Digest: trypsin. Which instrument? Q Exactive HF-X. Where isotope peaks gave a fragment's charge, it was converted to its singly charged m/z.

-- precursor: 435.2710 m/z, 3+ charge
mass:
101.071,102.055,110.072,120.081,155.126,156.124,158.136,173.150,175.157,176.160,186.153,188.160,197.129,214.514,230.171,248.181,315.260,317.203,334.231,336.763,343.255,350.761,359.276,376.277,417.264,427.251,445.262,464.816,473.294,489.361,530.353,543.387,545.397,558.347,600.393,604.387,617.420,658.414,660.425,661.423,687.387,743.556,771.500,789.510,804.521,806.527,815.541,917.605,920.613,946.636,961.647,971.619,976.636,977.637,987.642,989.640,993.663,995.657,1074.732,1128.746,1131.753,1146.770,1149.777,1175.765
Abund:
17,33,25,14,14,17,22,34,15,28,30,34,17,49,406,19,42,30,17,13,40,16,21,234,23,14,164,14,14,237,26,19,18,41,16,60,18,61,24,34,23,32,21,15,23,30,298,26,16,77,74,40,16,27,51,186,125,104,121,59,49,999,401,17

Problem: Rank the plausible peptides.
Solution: (+229.16)-SQIEQLK(+229.16) (98%)

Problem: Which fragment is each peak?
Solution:
m/z 376.277: y1+
m/z 489.361: y2+
m/z 617.420: y3+
m/z 317.203: b1+
m/z 445.262: b2+
m/z 558.347: b3+
m/z 687.387: b4+
m/z 600.393: y3-NH3+
m/z 427.251: b2-H2O+
m/z 417.264: a2+
m/z 530.353: a3+
m/z 101.071: imm(Q)
m/z 102.055: imm(E)
m/z 230.171: whole tag

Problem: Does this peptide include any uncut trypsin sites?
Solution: The peptide contains none.

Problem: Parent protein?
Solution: Kinectin (KTN1, Q86UP2), residues 975 to 981.